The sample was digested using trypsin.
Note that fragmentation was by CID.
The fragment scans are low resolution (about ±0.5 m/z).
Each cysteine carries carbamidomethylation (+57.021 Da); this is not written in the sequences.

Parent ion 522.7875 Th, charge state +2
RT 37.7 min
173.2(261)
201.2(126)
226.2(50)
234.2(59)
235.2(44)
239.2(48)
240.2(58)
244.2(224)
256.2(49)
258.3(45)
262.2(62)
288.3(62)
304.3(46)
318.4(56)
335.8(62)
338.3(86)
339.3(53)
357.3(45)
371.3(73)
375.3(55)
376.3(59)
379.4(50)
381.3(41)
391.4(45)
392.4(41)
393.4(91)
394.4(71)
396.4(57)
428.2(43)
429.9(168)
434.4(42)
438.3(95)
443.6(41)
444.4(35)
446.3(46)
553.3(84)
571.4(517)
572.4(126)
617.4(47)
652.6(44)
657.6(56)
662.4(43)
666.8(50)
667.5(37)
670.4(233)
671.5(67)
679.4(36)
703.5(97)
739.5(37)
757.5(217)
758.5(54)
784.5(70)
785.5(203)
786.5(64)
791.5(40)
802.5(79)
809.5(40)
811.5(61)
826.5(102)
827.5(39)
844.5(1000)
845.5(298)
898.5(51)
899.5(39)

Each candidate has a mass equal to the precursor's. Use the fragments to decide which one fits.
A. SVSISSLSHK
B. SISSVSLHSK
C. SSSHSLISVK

(B)
Matched b and y ions by option: 4 for A, 13 for B and 4 for C.

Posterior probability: 99%
Fragment matches:
| m/z | ion |
|---|---|
| 173.2 | a2 |
| 201.2 | b2 |
| 234.2 | y2 |
| 288.3 | b3 |
| 371.3 | y3 |
| 375.3 | b4 |
| 446.3 | a5 |
| 553.3 | y5-H2O |
| 571.4 | y5 |
| 572.4 | y5 iso1 |
| 670.4 | y6 |
| 671.5 | y6 iso1 |
| 739.5 | y7-H2O |
| 757.5 | y7 |
| 758.5 | y7 iso1 |
| 811.5 | b8 |
| 826.5 | y8-H2O |
| 844.5 | y8 |
| 845.5 | y8 iso1 |
| 898.5 | b9 |